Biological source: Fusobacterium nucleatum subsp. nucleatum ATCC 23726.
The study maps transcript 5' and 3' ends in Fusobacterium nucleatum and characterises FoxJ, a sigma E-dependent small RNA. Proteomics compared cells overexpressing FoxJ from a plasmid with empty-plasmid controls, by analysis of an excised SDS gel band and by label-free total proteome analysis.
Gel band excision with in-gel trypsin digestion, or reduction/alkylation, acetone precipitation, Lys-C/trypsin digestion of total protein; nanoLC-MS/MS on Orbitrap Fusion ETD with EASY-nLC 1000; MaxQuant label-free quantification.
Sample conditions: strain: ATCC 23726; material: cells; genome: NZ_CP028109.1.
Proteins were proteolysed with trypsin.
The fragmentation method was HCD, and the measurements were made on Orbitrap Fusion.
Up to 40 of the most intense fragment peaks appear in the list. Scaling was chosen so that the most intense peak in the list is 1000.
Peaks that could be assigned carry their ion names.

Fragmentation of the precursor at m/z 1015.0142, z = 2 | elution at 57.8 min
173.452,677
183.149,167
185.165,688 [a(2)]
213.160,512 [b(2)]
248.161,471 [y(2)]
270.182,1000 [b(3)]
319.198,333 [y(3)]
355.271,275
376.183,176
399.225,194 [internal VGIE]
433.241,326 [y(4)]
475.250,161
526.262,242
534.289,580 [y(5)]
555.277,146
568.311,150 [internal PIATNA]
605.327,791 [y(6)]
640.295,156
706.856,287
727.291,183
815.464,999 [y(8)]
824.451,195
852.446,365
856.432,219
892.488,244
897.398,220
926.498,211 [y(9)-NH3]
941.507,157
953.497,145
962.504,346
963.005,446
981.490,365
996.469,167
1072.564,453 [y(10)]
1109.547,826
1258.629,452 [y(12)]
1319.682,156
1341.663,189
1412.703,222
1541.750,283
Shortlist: {"IVGIEAM(cam)GEEQPIATNATK": "medium, 65%", "IVGIE(cam)AMGEEQPIATNATK": "very low, 5%", "other": "very low, 30%"}
Same sequence; the site is what is uncertain.